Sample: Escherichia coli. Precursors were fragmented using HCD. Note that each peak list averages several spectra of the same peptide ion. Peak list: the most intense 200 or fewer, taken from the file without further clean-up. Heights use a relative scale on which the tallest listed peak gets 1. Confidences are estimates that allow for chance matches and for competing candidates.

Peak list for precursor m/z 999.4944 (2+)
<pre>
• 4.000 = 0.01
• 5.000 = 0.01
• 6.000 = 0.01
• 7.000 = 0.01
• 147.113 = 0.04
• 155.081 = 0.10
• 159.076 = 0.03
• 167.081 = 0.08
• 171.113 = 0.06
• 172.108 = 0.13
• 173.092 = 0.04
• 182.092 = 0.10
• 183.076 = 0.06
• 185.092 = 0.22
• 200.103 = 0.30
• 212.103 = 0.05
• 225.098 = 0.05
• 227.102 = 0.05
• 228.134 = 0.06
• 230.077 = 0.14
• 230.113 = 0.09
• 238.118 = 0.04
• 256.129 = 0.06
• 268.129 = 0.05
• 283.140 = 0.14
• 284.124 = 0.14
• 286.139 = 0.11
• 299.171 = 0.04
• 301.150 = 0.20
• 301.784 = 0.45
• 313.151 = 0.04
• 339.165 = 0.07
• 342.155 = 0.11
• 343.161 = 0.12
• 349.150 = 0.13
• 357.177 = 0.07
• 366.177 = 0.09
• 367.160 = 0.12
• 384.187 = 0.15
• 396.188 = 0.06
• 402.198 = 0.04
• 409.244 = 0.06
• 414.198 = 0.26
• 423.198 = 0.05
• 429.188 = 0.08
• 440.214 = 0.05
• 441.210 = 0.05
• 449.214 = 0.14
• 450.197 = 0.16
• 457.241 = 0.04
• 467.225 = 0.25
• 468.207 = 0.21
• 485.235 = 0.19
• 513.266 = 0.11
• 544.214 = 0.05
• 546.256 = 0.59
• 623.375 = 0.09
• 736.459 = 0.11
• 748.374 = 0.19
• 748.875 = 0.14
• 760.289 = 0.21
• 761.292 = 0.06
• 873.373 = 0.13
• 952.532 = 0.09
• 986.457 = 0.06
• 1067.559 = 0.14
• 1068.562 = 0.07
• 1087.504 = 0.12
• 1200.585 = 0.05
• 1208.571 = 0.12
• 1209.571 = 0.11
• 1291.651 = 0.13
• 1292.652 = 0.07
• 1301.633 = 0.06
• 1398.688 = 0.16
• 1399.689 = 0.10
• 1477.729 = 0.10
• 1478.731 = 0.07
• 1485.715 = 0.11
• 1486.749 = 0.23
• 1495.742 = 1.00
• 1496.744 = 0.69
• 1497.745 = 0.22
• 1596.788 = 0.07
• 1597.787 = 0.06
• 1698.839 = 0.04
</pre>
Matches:
1. QATTTPPTLTLITDDSHW: very strong
Mods: none
Calculated monoisotopic mass: 1996.9742 Da
Matched intensity: 51%
Backbone bonds with an ion: 14 of 17
Protein's organism: Escherichia coli
Order not fixed by the main ion series: Q1-A2, T13-D14, H17-W18
Identified fragments: y2 +HW (342.155) | y3 +S (429.188) | y4 +D (544.214) | y6 +TD (760.289) | y7 +I (873.373) | y8 +L (986.457) | y9 +T (1087.504) | y10 +L (1200.585) | y11 +T (1301.633) | y12 +P (1398.688) | y13 +P (1495.742) | y13^2 (748.374) | y14 +T (1596.788) | b2 +QA (200.103) | b3 +T (301.150) | b4 +T (402.198) | y13-H2O (1477.729) | b2-H2O (182.092) | b2-NH3 (183.076) | b3-H2O (283.140) | b3-NH3 (284.124) | b4-H2O (384.187) | b5-H2O (485.235) | a2 (172.108) | int. AT-H2O (155.081) | int. AT (173.092) | int. SH (225.098) | int. PPTL (409.244) | int. PPTLTL (623.375) | y13^2+i (748.875) | y6+i (761.292) | y12+i (1399.689) | y13-H2O+i (1478.731) | y13+i (1496.744) | y13+2i (1497.745) | y14+i (1597.787)